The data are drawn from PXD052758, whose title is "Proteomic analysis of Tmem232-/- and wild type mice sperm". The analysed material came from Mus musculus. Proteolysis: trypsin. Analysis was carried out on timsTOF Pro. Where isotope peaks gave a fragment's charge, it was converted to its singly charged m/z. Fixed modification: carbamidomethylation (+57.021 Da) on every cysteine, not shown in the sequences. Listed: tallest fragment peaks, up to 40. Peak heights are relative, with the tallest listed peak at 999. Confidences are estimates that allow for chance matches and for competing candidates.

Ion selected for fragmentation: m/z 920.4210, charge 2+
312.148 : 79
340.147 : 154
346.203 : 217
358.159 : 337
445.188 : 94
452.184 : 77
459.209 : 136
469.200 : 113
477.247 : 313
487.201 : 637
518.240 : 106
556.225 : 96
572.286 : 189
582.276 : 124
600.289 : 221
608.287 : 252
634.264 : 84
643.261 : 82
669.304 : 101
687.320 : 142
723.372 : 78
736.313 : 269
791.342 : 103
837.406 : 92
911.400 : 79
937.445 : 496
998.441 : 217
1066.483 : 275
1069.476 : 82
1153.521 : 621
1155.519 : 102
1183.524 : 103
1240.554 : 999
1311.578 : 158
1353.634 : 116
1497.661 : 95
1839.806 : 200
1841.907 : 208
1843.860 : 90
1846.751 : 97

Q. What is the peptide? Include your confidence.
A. {"EIDELSSETDLMMAQK": "99%"}

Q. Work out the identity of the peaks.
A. {"y11": 1240.554, "b4": 487.201, "y10": 1153.521, "y8": 937.445, "b3": 358.159, "y4": 477.247, "y9": 1066.483, "y5": 608.287, "b5": 600.289, "y3": 346.203, "b3-H2O": 340.147, "b6": 687.320, "a4": 459.209, "b5-H2O": 582.276, "y12": 1353.634, "b6-H2O": 669.304, "internal DELS": 445.188}